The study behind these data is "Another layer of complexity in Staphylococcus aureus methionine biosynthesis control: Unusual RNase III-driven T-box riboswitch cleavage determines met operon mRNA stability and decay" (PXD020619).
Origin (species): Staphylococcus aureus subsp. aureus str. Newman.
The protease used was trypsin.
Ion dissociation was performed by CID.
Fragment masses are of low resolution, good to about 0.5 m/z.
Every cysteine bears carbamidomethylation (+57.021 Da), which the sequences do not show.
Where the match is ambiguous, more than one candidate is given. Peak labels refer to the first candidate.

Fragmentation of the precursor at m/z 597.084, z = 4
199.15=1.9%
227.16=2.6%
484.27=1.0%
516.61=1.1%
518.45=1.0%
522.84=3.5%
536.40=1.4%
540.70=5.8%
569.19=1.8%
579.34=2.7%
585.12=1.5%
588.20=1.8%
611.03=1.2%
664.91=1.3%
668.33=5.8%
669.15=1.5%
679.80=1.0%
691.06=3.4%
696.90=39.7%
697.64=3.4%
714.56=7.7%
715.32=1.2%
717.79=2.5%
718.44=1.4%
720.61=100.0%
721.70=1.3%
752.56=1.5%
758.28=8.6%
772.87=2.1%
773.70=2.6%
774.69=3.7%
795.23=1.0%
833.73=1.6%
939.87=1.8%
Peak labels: 720.61 b7 or y19³⁺, 696.90 y18³⁺, 758.28 y20³⁺, 227.16 b2
Best match: LLAPILVHTAEEVWSHTPHVK[Label:13C(6)15N(2)], 45%